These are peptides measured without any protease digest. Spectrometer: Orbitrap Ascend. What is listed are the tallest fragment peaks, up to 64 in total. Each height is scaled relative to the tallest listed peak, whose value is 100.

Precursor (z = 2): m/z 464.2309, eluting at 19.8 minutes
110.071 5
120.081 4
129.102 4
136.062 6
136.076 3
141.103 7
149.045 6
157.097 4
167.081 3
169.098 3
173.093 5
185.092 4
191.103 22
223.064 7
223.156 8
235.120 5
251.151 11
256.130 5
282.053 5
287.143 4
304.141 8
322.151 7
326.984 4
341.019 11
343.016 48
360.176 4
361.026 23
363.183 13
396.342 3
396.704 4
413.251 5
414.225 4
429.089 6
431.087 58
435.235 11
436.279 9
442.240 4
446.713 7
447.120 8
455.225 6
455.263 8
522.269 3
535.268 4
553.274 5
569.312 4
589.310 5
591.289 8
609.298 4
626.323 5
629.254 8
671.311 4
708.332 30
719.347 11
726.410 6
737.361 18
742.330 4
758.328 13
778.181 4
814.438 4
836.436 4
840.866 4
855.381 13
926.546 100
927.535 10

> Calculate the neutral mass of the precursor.
926.447 Da, the result of (m/z minus 1.00728) times 2.

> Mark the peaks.
110.07 imm. H, 157.10 a(2), 167.08 b(2)-H2O, 173.09 y(2)-H2O, 185.09 b(2), 191.10 y(2), 304.14 b(3)-H2O, 322.15 b(3), 360.18 b(7)-H2O²⁺, 363.18 y(7)-H2O²⁺, 435.24 b(4), 455.23 p-H2O²⁺, 522.27 b(5), 591.29 b(6)-H2O, 609.30 b(6), 719.35 b(7)-H2O, 737.36 b(7)

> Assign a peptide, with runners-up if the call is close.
{"SPHISSQTA": "almost certain"}

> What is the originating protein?
StAR-related lipid transfer protein 13 (STARD13, Q9Y3M8), residues 602 to 610.

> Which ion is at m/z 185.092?
Assignment for m/z 185.092: b(2), i.e. the first 2 residues (SP), charge 1+.